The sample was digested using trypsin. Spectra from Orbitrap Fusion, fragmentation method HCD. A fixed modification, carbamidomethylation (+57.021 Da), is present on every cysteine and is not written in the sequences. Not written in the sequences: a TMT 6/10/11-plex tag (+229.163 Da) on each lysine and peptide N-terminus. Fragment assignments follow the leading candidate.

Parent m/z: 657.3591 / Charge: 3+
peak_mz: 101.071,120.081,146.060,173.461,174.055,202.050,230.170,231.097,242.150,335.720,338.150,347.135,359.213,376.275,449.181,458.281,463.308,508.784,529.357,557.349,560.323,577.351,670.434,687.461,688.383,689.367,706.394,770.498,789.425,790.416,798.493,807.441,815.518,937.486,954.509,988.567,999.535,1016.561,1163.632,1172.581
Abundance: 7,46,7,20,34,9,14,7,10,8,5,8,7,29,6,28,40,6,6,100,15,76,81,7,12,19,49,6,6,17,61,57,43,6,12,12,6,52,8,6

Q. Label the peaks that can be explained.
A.
376.275,y1
463.308,y2
577.351,y3
706.394,y4
807.441,y5
954.509,y6
1172.581,y7
359.213,b1
458.281,b2
557.349,b3
670.434,b4
798.493,b5
1016.561,b6
1163.632,b7
560.323,y3-NH3
688.383,y4-H2O
689.367,y4-NH3
789.425,y5-H2O
790.416,y5-NH3
937.486,y6-NH3
999.535,b6-NH3
529.357,a3
770.498,a5
988.567,a6
231.097,TE internal
242.150,LQ internal
347.135,QW[Dioxidation] internal
101.071,imm(Q)
120.081,imm(F)
230.170,tag ion

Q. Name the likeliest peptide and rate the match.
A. {"EVVLQW[Dioxidation]FTENSK": 0.90}

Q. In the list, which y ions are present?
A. y1, y2, y3, y4, y5, y6 and y7.

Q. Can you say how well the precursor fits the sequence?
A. The deviation from the calculated m/z of 657.3594 is -0.4 ppm.